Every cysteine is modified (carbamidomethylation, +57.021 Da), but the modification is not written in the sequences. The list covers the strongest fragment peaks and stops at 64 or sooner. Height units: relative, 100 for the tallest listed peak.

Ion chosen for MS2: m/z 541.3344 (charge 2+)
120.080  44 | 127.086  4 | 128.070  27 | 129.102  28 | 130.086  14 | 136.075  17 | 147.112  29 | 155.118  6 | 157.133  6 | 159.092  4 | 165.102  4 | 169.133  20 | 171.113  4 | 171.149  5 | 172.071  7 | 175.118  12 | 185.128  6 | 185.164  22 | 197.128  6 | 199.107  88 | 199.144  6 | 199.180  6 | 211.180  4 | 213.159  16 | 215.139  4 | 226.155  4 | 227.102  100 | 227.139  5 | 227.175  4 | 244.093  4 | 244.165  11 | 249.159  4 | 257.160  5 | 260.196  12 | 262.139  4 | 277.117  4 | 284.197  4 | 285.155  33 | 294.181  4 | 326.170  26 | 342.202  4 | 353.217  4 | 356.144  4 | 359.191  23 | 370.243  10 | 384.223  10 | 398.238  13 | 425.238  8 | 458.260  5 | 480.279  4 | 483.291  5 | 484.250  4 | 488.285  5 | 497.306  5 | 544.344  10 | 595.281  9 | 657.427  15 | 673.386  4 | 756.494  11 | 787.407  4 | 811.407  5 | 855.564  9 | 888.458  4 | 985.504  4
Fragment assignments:
147.112 → y_1
260.196 → y_2
544.344 → y_5
657.427 → y_6
756.494 → y_7
855.564 → y_8
227.102 → b_2
326.170 → b_3
425.238 → b_4
129.102 → y_1-H2O
130.086 → y_1-NH3
199.107 → a_2
171.113 → int LG
171.149 → int VV-CO
172.071 → int GN
185.164 → int VL-CO
199.144 → int VV
199.180 → int II-CO
213.159 → int VL
227.175 → int II
285.155 → int LGN
384.223 → int VLGN
398.238 → int LGNI
Top hit: [Delta:H(2)C(2)]-AEVVLGNIIK (confidence 85%); or anything else (confidence 15%)
Calculated monoisotopic mass: 1080.6543 Da | Precursor error: -0.0 ppm | Backbone bonds with an ion: 6 of 9 | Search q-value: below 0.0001 | Protein: Voltage-gated potassium channel subunit beta-2 (KCNAB2, Q13303) | Residues: 95-104 | Organism: Homo sapiens

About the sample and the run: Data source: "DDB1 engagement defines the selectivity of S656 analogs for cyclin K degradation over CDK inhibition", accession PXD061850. Sample species: Homo sapiens. Cleavage enzyme: trypsin. The instrument was Q Exactive HF, and the fragmentation method was HCD.